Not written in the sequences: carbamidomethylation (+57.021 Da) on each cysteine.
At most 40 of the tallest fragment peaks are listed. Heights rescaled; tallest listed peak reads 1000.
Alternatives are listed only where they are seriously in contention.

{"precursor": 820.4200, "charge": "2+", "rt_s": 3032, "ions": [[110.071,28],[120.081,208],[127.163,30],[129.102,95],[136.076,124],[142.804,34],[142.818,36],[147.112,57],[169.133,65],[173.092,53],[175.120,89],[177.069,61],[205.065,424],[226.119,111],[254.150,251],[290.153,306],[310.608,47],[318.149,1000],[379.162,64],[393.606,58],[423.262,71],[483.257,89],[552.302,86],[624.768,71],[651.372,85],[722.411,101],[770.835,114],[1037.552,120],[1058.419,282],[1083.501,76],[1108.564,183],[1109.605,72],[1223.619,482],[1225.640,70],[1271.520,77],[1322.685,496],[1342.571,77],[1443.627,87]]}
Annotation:
mz,ion
147.11,y1
423.26,y3
552.30,y4
651.37,y5
722.41,y6
1037.55,y9
1223.62,y11
1322.69,y12
205.07,b2
318.15,b3
129.10,y1-H2O
254.15,b3-CH4SO
177.07,a2
290.15,a3
136.08,imm Y
Peptide call: M(ox)GIVDASEVAVEYLK
Posterior probability: 99%
Alternatives: none in contention
Theoretical neutral mass: 1638.8175 Da
Precursor mass error: +4.9 ppm
Share of listed intensity explained: 65%
Cleavages seen: 9 of 14
From protein: Solute carrier family 13 member 2 (SLC13A2, Q13183)
Position in protein: 70-84

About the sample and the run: This sample is of Homo sapiens origin. Fragmentation was done with HCD.